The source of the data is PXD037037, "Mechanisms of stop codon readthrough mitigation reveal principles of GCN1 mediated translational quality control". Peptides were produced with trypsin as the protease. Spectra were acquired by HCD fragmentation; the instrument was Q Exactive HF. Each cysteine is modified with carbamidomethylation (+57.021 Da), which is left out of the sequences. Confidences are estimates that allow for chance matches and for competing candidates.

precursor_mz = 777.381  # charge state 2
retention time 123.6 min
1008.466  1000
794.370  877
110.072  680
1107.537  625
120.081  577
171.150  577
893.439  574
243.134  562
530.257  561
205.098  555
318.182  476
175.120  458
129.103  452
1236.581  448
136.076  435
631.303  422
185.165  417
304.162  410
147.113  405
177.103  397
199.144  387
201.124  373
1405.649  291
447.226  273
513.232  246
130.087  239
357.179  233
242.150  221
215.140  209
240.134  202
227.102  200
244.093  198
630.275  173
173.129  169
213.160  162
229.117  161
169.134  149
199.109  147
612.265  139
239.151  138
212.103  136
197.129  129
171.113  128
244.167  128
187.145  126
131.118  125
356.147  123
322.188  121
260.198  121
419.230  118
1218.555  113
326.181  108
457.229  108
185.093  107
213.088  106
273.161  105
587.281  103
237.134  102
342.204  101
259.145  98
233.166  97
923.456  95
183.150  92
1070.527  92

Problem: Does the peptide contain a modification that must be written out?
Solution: Negative.

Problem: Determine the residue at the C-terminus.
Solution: Arginine [R].

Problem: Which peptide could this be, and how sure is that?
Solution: GFIEVDVYTPEER
Estimated confidence: 0.99
Could also be: -

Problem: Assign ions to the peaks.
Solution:
* 1008.466 = y8
* 794.370 = y6
* 1107.537 = y9
* 120.081 = F immonium
* 893.439 = y7
* 243.134 = internal IE
* 530.257 = y4
* 205.098 = b2
* 318.182 = b3
* 175.120 = y1
* 1236.581 = y10
* 136.076 = Y immonium
* 631.303 = y5
* 304.162 = y2
* 177.103 = a2
* 201.124 = internal EV-CO
* 447.226 = b4
* 513.232 = y4-NH3
* 215.140 = internal IE-CO
* 227.102 = internal PE
* 229.117 = internal EV
* 199.109 = internal TP
* 171.113 = internal TP-CO
* 356.147 = internal PEE
* 419.230 = a4
* 457.229 = internal IEVD
* 342.204 = internal IEV
* 923.456 = b8